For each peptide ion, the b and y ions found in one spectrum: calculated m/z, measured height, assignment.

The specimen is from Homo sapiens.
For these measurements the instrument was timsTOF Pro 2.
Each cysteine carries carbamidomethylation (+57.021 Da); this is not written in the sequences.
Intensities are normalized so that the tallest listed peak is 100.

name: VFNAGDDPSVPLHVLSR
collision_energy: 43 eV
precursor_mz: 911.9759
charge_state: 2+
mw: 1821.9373
mzs: [432.2242, 474.3035, 604.2725, 611.3624, 719.2995, 821.4992, 903.3843, 1104.6523, 1219.6793, 1462.7649, 1576.8077]
intensities: [41.92, 79.93, 72.51, 35.38, 32.74, 38.87, 100.00, 27.51, 36.67, 13.10, 25.76]
assignment: ["b4", "y4", "b6", "y5", "b7", "y7", "b9", "y10", "y11", "y14", "y15"]

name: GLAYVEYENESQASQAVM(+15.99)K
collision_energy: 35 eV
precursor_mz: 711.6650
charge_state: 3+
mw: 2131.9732
mzs: [340.1758, 405.2133, 464.2537, 483.2397, 504.2816, 592.3123, 669.3037, 679.3444, 750.3815, 750.8354, 878.4400, 925.4302, 965.4720, 1039.4731]
intensities: [100.00, 72.02, 79.98, 80.66, 72.66, 60.01, 77.34, 64.65, 80.66, 61.33, 59.33, 30.66, 56.69, 52.00]
assignment: ["y6(2+)", "b4", "y4", "y9(2+)", "b5", "y5", "y12(2+)", "y6", "y7", "y13(2+)", "y8", "b8", "y9", "b9"]

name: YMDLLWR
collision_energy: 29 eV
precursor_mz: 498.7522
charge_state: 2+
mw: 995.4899
mzs: [361.1983, 410.1380, 474.2823, 587.3664, 702.3933, 833.4338]
intensities: [30.64, 62.30, 39.72, 47.80, 100.00, 68.36]
assignment: ["y2", "b3", "y3", "y4", "y5", "y6"]

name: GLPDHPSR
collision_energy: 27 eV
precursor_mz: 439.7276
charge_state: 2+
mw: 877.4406
mzs: [262.1510, 359.2037, 496.2627, 611.2896, 708.3423]
intensities: [71.88, 86.91, 100.00, 57.52, 68.60]
assignment: ["y2", "y3", "y4", "y5", "y6"]

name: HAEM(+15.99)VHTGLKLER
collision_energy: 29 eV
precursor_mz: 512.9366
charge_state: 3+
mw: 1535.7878
mzs: [361.1580, 411.6818, 417.2456, 477.2800, 485.1813, 496.7346, 584.2497, 600.3319, 664.8532, 700.3718, 715.4461, 816.4938, 953.5527]
intensities: [62.70, 60.55, 57.86, 82.18, 26.49, 18.38, 31.35, 29.20, 81.64, 100.00, 54.05, 43.24, 54.05]
assignment: ["b6(2+)", "b7(2+)", "y3", "y8(2+)", "b4", "b9(2+)", "b5", "y10(2+)", "y11(2+)", "y12(2+)", "y6", "y7", "y8"]

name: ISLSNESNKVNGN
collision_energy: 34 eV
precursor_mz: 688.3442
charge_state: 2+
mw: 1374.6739
mzs: [201.1234, 401.2395, 531.2885, 644.3250, 645.3315, 731.3570, 732.3635, 845.4000, 861.4061, 973.4949, 975.4490, 1062.4811, 1072.5634, 1175.5651, 1186.6062, 1243.6277, 1262.5972]
intensities: [86.28, 48.22, 59.91, 100.00, 82.23, 42.65, 55.86, 29.44, 87.30, 37.57, 59.38, 75.63, 35.03, 56.84, 37.57, 28.93, 55.32]
assignment: ["b2", "b4", "y5", "b6", "y6", "b7", "y7", "b8", "y8", "b9", "y9", "y10", "b10", "y11", "b11", "b12", "y12"]

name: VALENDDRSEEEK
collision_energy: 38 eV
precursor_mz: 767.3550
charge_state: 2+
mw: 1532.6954
mzs: [757.3363, 777.3737, 892.4006, 1007.4276, 1121.4706, 1129.5120, 1250.5132, 1258.5546, 1363.5972, 1387.5972]
intensities: [100.00, 51.03, 69.38, 72.46, 81.64, 45.92, 65.28, 53.08, 97.95, 64.31]
assignment: ["b7", "y6", "y7", "y8", "y9", "b10", "y10", "b11", "y11", "b12"]

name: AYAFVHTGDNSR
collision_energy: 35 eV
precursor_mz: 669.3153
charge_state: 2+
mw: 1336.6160
mzs: [306.1448, 453.2133, 649.2900, 786.3489, 885.4173, 962.4366, 1103.5228]
intensities: [57.62, 100.00, 85.89, 46.34, 57.08, 82.47, 80.22]
assignment: ["b3", "b4", "y6", "y7", "y8", "b9", "y10"]

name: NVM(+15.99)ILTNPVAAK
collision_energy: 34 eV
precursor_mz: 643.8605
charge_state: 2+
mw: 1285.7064
mzs: [361.1540, 474.2381, 485.3082, 587.3221, 688.3698, 700.3988, 802.4128, 813.4829, 926.5670, 1073.6023]
intensities: [75.24, 50.49, 39.04, 53.32, 88.09, 66.65, 55.71, 100.00, 57.62, 60.94]
assignment: ["b3", "b4", "y5", "b5", "b6", "y7", "b7", "y8", "y9", "y10"]